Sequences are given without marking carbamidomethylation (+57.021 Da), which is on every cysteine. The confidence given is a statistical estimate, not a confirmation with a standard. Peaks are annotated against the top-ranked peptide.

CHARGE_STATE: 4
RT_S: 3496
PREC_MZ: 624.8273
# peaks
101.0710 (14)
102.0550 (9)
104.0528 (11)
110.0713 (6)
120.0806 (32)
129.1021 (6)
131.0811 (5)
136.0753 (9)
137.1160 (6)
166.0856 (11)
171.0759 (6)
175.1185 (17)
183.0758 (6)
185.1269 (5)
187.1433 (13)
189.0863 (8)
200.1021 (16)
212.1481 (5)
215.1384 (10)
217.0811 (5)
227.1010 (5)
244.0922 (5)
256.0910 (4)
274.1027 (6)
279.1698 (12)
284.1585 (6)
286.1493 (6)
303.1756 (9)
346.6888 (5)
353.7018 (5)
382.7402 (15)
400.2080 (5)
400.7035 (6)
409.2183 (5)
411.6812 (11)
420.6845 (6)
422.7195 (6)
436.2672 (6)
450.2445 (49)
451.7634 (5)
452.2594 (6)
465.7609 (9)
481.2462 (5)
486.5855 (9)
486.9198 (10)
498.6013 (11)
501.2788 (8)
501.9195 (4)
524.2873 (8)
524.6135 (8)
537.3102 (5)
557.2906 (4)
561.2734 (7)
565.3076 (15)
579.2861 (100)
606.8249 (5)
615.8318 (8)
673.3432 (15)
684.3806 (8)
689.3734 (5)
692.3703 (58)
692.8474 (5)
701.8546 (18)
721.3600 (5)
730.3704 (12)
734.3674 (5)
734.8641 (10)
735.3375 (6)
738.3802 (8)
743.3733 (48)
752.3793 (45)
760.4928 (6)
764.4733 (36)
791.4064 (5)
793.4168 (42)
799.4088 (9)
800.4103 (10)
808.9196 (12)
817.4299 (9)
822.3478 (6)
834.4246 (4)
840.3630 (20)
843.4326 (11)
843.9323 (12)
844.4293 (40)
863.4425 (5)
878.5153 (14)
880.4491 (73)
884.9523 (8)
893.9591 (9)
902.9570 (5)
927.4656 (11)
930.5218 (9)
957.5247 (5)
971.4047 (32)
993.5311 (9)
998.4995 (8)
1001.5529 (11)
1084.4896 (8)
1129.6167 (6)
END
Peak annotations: y1 = 175.1185; y2 = 303.1756; y3 = 450.2445; y4 = 579.2861; y5 = 692.3703; y5++ = 346.6888; y6 = 793.4168; y7 = 880.4491; y8 = 993.5311; b5 = 689.3734; b6 = 817.4299; b6++ = 409.2183; b7++ = 465.7609; b8 = 1001.5529; b8++ = 501.2788; b9 = 1129.6167; b9++ = 565.3076; b10++ = 615.8318; b11++ = 673.3432; b12++ = 701.8546; b13++ = 752.3793; b13+++ = 501.9195; b14++ = 808.9196; b16++ = 902.9570; y2-NH3 = 286.1493; y4-H2O = 561.2734; b6-NH3++ = 400.7035; b10-H2O++ = 606.8249; b12-H2O++ = 692.8474; b13-H2O++ = 743.3733; b15-H2O++ = 843.4326; b16-H2O++ = 893.9591; int(ST-H2O) = 171.0759; int(LA) = 185.1269; int(TL-CO) = 187.1433; int(ST) = 189.0863; int(AQ) = 200.1021; int(TL) = 215.1384; int(TD) = 217.0811; int(TDG-H2O) = 256.0910; int(TDG) = 274.1027; Q immonium = 101.0710; E immonium = 102.0550; F immonium = 120.0806; b15-H2O++ isotope = 843.9323
Likeliest peptide: KRFEQQLAQTDGTLSTLEFQR - confident
Calculated monoisotopic mass: 2495.2769 Da | Precursor error: +1.3 ppm | Bonds covered: 16 of 20 | Protein match: Charged multivesicular body protein 4a (CHMP4A, Q9BY43) | Taxon: Homo sapiens | Residues whose order the peaks leave open: K1-Q5

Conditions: The sample comes from Homo sapiens. Recorded for this sample: extract: whole proteome; method: triplex SILAC (light/medium/heavy), basic reversed-phase fractionation, Q Exactive; silac mix: light lenalidomide 1 uM, medium lenalidomide 10 uM, heavy DMSO; fraction: 07. Proteins were digested with trypsin. The fragmentation method was HCD.